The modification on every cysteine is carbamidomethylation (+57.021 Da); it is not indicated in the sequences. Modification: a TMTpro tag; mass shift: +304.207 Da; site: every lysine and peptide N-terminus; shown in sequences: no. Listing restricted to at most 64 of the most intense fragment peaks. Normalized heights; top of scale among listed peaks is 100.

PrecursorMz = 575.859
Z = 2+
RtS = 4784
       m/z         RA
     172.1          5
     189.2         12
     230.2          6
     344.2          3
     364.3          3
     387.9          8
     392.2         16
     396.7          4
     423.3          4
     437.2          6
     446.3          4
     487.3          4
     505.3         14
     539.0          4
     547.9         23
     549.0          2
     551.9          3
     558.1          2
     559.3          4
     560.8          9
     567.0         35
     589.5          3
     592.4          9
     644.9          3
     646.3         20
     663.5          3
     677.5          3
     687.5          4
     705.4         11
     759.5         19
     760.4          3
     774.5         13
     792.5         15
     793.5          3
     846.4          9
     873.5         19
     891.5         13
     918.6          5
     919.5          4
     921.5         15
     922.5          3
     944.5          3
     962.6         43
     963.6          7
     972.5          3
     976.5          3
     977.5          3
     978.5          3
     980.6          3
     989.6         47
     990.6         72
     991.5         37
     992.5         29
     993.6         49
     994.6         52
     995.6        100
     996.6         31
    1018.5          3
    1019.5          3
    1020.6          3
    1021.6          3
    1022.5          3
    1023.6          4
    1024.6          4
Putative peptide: SISISVAR[Methyl]
Confidence: 90%
Elemental formula: C44[13C]7H92N12[15N]2O15
Backbone bonds with an ion: 7 of 7
Protein's organism: Homo sapiens
Interpreted peaks:
172.1,y1-NH3
189.2,y1
364.3,a1
392.2,b1
446.3,y4
487.3,b2-H2O
505.3,b2
559.3,y5
567.0,parent-H2O²⁺
592.4,b3
646.3,y6
677.5,a4
687.5,b4-H2O
705.4,b4
759.5,y7
760.4,y7 isotope
774.5,b5-H2O
792.5,b5
793.5,b5 isotope
873.5,b6-H2O
891.5,b6
944.5,b7-H2O
962.6,b7
963.6,b7 isotope

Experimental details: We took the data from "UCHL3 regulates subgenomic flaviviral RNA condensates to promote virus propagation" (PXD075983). Organism(s): Homo sapiens. Sample conditions: strain: HEK293; material: streptavidin pulldown of cell lysate; extract: biotinylated proteins (BASU proximity labelling, streptavidin enrichment); mixed conditions: ZIKV sfRNA-BoxB or control RNA motif, Zika virus or mock infection. Proteolysis: trypsin. Peptides were fragmented with CID and the spectra were recorded on Q Exactive HF. Fragment m/z values are accurate only to about 0.5.